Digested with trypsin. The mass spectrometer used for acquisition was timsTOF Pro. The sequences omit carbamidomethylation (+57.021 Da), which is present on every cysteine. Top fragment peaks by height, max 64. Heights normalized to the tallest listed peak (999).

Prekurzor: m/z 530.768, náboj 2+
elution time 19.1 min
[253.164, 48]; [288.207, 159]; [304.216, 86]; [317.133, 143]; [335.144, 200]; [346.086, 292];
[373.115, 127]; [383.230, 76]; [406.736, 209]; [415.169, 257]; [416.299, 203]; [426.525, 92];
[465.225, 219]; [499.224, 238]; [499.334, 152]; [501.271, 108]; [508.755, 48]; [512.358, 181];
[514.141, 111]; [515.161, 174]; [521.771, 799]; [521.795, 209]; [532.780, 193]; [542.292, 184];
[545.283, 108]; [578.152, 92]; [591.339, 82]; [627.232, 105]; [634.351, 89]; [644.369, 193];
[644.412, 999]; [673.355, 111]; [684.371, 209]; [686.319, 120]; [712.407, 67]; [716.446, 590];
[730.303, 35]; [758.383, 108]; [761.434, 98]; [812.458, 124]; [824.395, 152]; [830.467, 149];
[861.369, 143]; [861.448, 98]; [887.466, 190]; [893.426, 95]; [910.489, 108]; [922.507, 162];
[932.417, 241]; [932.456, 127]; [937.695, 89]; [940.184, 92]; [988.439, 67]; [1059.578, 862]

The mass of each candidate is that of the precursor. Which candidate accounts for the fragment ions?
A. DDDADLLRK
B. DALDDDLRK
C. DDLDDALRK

Choice A (DDDADLLRK).

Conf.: 90%
Annotation: b3+ at 346.086; y7-H2O++ at 406.736; y3+ at 416.299; y4-NH3+ at 512.358; b5-H2O+ at 514.141; precursor-H2O++ at 521.771; b6-H2O+ at 627.232; y5+ at 644.412; y7-H2O+ at 812.458; y7+ at 830.467